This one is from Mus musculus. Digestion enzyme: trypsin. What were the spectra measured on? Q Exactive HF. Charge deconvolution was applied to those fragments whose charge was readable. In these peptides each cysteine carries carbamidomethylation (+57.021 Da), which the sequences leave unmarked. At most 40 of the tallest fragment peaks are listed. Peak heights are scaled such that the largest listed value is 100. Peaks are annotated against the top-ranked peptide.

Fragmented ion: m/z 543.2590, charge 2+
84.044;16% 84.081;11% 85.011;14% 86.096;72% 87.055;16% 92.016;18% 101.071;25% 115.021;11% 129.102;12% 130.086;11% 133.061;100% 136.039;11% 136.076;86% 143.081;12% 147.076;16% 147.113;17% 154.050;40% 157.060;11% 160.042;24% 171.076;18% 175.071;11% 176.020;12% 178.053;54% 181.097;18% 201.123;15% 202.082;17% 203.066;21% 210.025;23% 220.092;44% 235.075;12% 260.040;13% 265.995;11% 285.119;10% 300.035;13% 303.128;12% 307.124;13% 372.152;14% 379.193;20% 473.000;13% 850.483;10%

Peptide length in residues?
10 residues in total.

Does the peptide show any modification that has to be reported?
No, none to report.

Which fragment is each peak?
y1 +N 133.06
y2 +S 220.09
y3 +S 307.12
b2 +SS 175.07
b3 +Q 303.13
y2-H2O 202.08
y2-NH3 203.07
b2-H2O 157.06
b3-H2O 285.12
b4-H2O 372.15
a2 147.08
internal SL 201.12
imm Q-NH3 84.04
imm L/I 86.10
imm N 87.06
imm Q 101.07
imm Y 136.08

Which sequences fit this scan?
1. SSQSLLYSSN (secure)

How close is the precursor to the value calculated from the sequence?
m/z (calc) = 543.2591; error = -0.2 ppm.

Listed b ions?
b2 and b3.